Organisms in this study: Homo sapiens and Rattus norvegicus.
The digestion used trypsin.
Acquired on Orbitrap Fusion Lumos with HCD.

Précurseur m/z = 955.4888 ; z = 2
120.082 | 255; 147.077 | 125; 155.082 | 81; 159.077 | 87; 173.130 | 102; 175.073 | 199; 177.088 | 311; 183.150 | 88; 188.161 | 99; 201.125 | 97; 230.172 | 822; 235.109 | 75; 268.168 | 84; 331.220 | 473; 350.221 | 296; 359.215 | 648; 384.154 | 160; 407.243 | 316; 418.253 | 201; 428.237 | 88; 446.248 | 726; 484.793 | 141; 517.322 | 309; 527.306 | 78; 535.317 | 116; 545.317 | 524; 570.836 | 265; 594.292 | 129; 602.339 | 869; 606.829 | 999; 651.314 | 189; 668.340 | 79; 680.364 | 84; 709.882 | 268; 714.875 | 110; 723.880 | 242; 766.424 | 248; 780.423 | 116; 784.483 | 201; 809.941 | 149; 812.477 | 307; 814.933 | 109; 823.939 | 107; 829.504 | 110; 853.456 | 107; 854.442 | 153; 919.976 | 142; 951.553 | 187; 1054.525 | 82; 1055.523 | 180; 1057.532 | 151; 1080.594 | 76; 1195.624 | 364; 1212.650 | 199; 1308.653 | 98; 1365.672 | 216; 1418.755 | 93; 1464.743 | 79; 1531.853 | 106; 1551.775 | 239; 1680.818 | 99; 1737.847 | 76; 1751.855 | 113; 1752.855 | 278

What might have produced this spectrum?
(+229.16)-ESVGPLREDFSLSSSA (99%)

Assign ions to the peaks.
177.088,y2
1308.653,y12
1365.672,y13
1464.743,y14
1551.775,y15
359.215,b1
446.248,b2
545.317,b3
602.339,b4
812.477,b6
1212.650,b9
606.829,b9(2+)
680.364,b10(2+)
723.880,b11(2+)
780.423,b12(2+)
823.939,b13(2+)
159.077,y2-18
428.237,b2-18
527.306,b3-18
951.553,b7-17
1080.594,b8-17
1195.624,b9-17
714.875,b11-18(2+)
814.933,b13-18(2+)
331.220,a1
418.253,a2
517.322,a3
784.483,a6
147.077,int SS-28
155.082,int GP
173.130,int SL-28
175.073,int SS
201.125,int SL
235.109,int FS
268.168,int GPL
120.082,F immonium
230.172,tag ion

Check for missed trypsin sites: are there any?
1 found, after R7.